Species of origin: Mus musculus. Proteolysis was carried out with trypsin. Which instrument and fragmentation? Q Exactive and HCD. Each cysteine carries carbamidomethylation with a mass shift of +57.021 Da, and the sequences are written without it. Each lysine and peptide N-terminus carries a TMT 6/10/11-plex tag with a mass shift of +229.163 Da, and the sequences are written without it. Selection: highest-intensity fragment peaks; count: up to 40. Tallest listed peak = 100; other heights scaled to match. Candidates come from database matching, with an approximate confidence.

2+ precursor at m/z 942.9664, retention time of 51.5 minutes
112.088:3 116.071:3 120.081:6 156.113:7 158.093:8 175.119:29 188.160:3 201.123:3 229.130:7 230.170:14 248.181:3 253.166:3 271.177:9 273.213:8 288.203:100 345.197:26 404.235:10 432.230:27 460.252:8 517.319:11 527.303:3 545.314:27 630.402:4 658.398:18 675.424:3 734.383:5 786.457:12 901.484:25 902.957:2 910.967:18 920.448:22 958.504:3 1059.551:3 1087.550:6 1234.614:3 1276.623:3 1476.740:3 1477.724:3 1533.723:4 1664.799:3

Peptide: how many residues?
14 amino acid residues.

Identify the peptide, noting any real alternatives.
DSLLQDGEFTM(ox)DLR, probability 0.99

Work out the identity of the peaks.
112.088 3 imm. R-NH3
116.071 3 unknown
120.081 6 imm. F
156.113 7 unknown
158.093 8 y1-NH3
175.119 29 y1
188.160 3 unknown
201.123 3 SL internal
229.130 7 unknown
230.170 14 cleaved tag
248.181 3 unknown
253.166 3 unknown
271.177 9 y2-NH3
273.213 8 unknown
288.203 100 y2
345.197 26 b1
404.235 10 a2
432.230 27 b2
460.252 8 unknown
517.319 11 a3
527.303 3 b3-H2O
545.314 27 b3
630.402 4 a4
658.398 18 b4
675.424 3 unknown
734.383 5 y6-CH4SO
786.457 12 b5
901.484 25 b6
902.957 2 unknown
910.967 18 p-CH4SO++
920.448 22 y8-CH4SO
958.504 3 b7
1059.551 3 a8
1087.550 6 b8
1234.614 3 b9
1276.623 3 y11-CH4SO
1476.740 3 y13-CH4SO
1477.724 3 unknown
1533.723 4 b12-CH4SO
1664.799 3 unknown

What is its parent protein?
Profilin-1 (Pfn1, P62962), residues 76 to 89.

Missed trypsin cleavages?
None.

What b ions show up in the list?
b1, b2, b3, b4, b5, b6, b7, b8 and b9.

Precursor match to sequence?
theoretical_mz=942.9642; error=+2.4 ppm.